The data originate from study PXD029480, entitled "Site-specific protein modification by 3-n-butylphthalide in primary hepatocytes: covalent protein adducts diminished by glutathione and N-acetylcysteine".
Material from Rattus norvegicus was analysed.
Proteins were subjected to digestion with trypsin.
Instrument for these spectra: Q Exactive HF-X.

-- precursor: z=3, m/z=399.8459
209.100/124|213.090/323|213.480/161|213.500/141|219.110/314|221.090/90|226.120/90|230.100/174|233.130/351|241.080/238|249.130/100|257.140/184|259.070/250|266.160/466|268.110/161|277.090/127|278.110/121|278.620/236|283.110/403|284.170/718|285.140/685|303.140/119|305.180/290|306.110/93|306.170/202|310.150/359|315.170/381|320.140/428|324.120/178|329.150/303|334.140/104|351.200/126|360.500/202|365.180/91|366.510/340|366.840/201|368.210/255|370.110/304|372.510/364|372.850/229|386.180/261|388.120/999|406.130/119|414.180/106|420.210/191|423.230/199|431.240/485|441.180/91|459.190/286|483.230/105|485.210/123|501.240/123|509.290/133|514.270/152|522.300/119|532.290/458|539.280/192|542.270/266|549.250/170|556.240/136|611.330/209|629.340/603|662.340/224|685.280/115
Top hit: EEM[Oxidation]YPTFHK (prob. 99%)
Mods: oxidation on M3; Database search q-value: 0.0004; Species: Rattus norvegicus; Peptide ends: one end was not made by the enzyme; Residues whose order the peaks leave open: E1-M3, H8-K9
Fragment annotation:
ion	m/z
b2-H2O	241.080
y2-H2O	266.160
y2	284.170
y5-H2O^2	306.170
y5^2	315.170
int(TFH)	386.180
b3-H2O	388.120
b3	406.130
y3	431.240
y4-H2O	514.270
y4	532.290
y5-H2O	611.330
y5	629.340